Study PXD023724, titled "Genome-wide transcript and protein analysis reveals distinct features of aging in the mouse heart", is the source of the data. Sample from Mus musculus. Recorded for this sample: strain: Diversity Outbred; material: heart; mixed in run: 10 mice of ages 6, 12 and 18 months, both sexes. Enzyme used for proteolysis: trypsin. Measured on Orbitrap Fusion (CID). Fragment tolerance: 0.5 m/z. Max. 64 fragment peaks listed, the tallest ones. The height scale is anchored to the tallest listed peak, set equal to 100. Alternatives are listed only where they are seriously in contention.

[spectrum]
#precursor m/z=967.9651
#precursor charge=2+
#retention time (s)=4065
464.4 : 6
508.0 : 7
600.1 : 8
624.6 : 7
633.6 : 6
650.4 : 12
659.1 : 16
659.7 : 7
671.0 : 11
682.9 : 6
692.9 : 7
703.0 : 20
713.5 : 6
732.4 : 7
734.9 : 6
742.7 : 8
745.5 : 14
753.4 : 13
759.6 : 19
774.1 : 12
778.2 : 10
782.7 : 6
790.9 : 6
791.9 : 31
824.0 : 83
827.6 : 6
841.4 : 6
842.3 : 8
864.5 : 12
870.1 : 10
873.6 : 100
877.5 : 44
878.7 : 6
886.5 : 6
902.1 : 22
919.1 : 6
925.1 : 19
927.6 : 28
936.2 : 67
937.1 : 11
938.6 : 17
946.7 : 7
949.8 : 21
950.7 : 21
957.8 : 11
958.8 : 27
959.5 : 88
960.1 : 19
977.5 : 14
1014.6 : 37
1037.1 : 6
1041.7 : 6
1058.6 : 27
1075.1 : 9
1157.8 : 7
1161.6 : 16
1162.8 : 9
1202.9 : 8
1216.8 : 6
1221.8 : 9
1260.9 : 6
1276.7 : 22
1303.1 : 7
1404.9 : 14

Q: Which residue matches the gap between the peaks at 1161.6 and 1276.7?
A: Difference 115.1, in line with aspartate (D) (residue mass 115.0).

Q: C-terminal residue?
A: N, that is, asparagine.

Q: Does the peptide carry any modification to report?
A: Yes, as follows: a TMT 6/10/11-plex tag on the N-terminus and oxidation on M7.

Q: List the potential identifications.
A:
- [TMT6plex]-AYWQVHM[Oxidation]DQLEVGN 99%

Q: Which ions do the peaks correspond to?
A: b2 464.4; b3 650.4; b9++ 703.0; b10++ 759.6; b11++ 824.0; b12++ 873.6; b5 877.5; b5 M+1 878.7; b13++ 902.1; precursor-H2O++ 959.5; b6 1014.6; y9 1058.6; b7 1161.6; b7 M+1 1162.8; b8 1276.7

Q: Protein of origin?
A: Cathepsin D (Ctsd, P18242), residues 266 to 279; it is shared, with other genes numbering 1.

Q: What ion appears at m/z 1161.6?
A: It is b7 at m/z 1161.6: the first 7 residues (AYWQVHM), charge 1+.